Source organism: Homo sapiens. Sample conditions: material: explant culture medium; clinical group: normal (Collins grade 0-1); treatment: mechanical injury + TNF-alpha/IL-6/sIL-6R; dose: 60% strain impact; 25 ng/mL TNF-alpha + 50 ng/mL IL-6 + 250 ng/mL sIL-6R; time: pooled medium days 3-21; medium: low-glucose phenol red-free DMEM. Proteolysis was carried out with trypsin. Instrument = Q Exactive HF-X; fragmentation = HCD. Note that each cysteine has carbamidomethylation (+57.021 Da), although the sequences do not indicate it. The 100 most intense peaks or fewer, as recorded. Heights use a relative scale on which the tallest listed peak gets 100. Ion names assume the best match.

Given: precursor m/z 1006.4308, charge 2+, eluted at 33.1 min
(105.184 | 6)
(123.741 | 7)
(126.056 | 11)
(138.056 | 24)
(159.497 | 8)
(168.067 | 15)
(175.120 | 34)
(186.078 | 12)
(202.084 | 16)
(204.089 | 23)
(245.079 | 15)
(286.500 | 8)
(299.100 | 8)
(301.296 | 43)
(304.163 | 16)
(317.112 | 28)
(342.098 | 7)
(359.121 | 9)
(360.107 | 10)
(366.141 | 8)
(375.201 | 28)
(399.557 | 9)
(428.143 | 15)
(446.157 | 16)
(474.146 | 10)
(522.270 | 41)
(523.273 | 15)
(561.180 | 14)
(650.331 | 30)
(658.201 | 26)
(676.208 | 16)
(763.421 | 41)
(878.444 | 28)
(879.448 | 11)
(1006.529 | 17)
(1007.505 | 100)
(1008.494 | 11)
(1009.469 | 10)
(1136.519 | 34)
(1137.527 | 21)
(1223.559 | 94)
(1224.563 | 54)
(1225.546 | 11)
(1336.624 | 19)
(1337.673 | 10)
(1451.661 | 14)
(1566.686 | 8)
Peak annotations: 175.120 y1 +R, 304.163 y2 +E, 375.201 y3 +A, 522.270 y4 +F, 650.331 y5 +Q, 763.421 y6 +L, 878.444 y7 +D, 1136.519 y9 +EE, 1223.559 y10 +S, 1451.661 y12 +DL, 1566.686 y13 +D, 202.084 b3 +SGG, 317.112 b4 +D, 446.157 b5 +E, 561.180 b6 +D, 676.208 b7 +D, 299.100 b4-H2O, 428.143 b5-H2O, 658.201 b7-H2O, 245.079 int(DE), 342.098 int(DED-H2O), 359.121 int(GGDE), 360.107 int(DED), 523.273 y4 13C, 879.448 y7 13C, 1137.527 y9 13C, 1224.563 y10 13C
Putative peptide: SGGDEDDLSEEDLQFAER
Estimated probability: 0.99
Monoisotopic mass: 2010.8290 Da
Intensity explained: 64%
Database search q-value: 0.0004
Protein match: Collagenase 3 (MMP13, P45452)
Species: Homo sapiens
Observed mass: 2010.847 Da
Specificity: one end was not made by the enzyme